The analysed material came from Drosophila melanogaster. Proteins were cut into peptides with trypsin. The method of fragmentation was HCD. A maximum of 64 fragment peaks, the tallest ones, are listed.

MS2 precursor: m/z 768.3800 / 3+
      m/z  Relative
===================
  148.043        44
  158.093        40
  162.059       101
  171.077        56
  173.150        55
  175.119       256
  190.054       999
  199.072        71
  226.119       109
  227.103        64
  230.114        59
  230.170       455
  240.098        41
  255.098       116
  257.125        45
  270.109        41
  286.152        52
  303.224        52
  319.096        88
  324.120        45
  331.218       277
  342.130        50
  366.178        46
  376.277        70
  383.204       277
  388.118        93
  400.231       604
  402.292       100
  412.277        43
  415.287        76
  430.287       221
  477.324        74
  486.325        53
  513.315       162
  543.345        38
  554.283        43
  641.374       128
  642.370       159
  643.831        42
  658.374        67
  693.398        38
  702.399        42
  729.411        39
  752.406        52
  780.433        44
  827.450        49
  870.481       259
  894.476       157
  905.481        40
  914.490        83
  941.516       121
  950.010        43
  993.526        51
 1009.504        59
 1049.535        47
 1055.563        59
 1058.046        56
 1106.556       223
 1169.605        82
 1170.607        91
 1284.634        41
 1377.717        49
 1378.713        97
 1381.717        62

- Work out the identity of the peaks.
  158.093 (y_1-NH3), 162.059 (a_1), 175.119 (y_1), 190.054 (b_1), 226.119 (internal PQ), 230.114 (internal TQ), 230.170 (intact tag), 255.098 (b_2-CH4SO), 257.125 (internal QQ), 286.152 (y_2-NH3), 319.096 (b_2), 342.130 (b_3-CH4SO), 383.204 (y_3-NH3), 388.118 (b_3-H2O), 400.231 (y_3), 415.287 (internal GK(tmt)), 486.325 (internal K(tmt)Q), 513.315 (y_4), 543.345 (internal GK(tmt)Q), 641.374 (y_5), 658.374 (internal GK(tmt)QD), 752.406 (y_6-NH3), 827.450 (b_6-CH4SO), 870.481 (y_7), 905.481 (y_14-NH3^2+), 941.516 (y_8), 1055.563 (y_9), 1169.605 (y_10), 1170.607 (y_10 M+1), 1284.634 (y_11)

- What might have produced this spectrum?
  (ac)-M(ox)ESAGK(tmt)QDNNATQQLPQR (confidence 99%)

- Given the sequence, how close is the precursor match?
  The m/z should be 768.3798 in theory, so the error is +0.3 ppm.

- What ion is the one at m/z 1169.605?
  m/z 1169.605 is due to y_10, that is, the last 10 residues (NNATQQLPQR), charge 1+.

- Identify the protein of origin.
  Protein no-on-transient A (nonA, Q04047), residues 1 to 18 (shared; other genes: 1).

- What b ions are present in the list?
  b1 and b2.